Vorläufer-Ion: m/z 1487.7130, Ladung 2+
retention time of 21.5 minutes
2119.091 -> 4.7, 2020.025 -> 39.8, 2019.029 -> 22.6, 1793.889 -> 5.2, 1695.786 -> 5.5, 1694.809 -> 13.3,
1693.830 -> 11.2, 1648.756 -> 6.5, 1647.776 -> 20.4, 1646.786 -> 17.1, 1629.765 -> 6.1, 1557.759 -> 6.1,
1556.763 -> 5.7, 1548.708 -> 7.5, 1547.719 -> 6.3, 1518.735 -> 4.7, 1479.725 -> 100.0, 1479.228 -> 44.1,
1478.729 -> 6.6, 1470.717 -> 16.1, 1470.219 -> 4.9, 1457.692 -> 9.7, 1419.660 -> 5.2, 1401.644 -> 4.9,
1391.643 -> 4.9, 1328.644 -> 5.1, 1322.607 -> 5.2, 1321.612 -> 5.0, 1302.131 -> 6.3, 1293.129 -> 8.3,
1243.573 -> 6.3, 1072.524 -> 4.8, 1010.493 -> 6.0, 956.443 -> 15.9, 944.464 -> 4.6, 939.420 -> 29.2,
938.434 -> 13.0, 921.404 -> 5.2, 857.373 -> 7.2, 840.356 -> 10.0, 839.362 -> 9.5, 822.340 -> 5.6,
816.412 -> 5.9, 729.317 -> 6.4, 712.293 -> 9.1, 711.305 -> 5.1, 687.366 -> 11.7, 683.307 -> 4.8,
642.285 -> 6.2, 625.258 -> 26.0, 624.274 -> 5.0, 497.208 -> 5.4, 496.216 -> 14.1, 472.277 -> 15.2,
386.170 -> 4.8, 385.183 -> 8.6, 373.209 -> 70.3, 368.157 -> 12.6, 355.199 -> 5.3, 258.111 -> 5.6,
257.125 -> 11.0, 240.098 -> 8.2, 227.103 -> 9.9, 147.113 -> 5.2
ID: QQQQESQVPEVHVEQQQQESQVPEK - very high
Formula: C123H196N38O48; Monoisotopic mass: 2973.4064 Da; Mass error: +1.7 ppm; Matched intensity: 55%; Taxon: Bos taurus; Measured neutral mass: 2973.411 Da; Stretches of unproven order: Q4-E5, P9-V11, S20-Q21, P23-E24
Peak labels:
m/z 147.113: y1
m/z 227.103: internal-PE
m/z 240.098: b2-NH3
m/z 257.125: b2
m/z 355.199: y3-H2O
m/z 368.157: b3-NH3
m/z 373.209: y3
m/z 385.183: b3
m/z 386.170: internal-QQE
m/z 472.277: y4
m/z 496.216: b4-NH3
m/z 624.274: b5-H2O
m/z 625.258: b5-NH3
m/z 642.285: b5
m/z 687.366: y6
m/z 711.305: b6-H2O
m/z 712.293: b6-NH3
m/z 729.317: b6
m/z 816.412: y7
m/z 839.362: b7-H2O
m/z 840.356: b7-NH3
m/z 857.373: b7
m/z 938.434: b8-H2O
m/z 939.420: b8-NH3
m/z 944.464: y8
m/z 956.443: b8
m/z 1072.524: y9
m/z 1243.573: b21-NH3++
m/z 1328.644: y11
m/z 1401.644: b12-NH3
m/z 1457.692: y12
m/z 1556.763: y13
m/z 1557.759: y13 M+1
m/z 1629.765: b14-NH3
m/z 1646.786: b14
m/z 1647.776: b14 M+1
m/z 1693.830: y14

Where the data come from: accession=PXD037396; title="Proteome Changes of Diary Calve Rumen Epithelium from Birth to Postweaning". The biological material was derived from Bos taurus. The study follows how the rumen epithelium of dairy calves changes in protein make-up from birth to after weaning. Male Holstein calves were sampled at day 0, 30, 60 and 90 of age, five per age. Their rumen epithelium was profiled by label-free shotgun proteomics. Sample details: strain: Holstein; material: rumen epithelium. The protease here was trypsin. Instrument: Q Exactive HF, HCD.